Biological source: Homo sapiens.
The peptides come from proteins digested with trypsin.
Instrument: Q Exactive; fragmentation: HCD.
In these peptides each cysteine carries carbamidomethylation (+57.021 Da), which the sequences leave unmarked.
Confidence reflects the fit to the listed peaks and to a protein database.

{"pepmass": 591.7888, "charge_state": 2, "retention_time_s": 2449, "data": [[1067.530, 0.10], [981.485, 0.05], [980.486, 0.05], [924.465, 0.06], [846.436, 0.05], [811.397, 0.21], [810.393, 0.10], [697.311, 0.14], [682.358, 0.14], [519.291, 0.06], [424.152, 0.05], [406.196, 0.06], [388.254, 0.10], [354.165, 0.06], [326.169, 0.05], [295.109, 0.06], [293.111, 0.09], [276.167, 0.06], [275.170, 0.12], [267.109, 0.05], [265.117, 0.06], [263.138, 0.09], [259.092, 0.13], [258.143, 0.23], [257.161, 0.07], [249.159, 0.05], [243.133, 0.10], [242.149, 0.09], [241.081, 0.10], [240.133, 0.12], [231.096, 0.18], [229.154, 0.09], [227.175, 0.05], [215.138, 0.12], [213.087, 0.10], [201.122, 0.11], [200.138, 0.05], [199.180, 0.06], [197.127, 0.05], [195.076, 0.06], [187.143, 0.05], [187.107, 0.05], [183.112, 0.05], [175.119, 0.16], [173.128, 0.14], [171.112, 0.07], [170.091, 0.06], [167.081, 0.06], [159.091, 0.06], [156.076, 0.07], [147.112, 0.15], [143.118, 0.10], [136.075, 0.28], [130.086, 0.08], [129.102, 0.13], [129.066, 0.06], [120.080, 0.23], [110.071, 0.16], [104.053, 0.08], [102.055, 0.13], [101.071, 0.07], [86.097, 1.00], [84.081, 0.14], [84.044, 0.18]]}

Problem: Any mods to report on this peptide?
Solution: No, none to report.

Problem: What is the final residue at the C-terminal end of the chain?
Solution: The residue is lysine (K).

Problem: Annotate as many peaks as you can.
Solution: 84.04 E-18 immonium, 84.08 K-17 immonium, 86.10 L/I immonium, 101.07 Q immonium, 102.06 a1, 104.05 M immonium, 129.10 y1-18, 130.09 y1-17, 136.08 Y immonium, 147.11 y1, 215.14 int(EI-28), 231.10 a2, 241.08 b2-18, 242.15 int(IQ), 243.13 int(EI), 257.16 y2-18, 258.14 y2-17, 259.09 b2, 265.12 int(EY-28), 275.17 y2, 293.11 int(EY), 295.11 int(YM), 354.17 b3-18, 388.25 y3, 406.20 int(IEY), 424.15 int(EYM), 519.29 y4, 682.36 y5, 811.40 y6

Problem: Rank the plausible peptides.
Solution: EEIEYMIQK, probability 99%

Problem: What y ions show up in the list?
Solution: y1, y2, y3, y4, y5 and y6.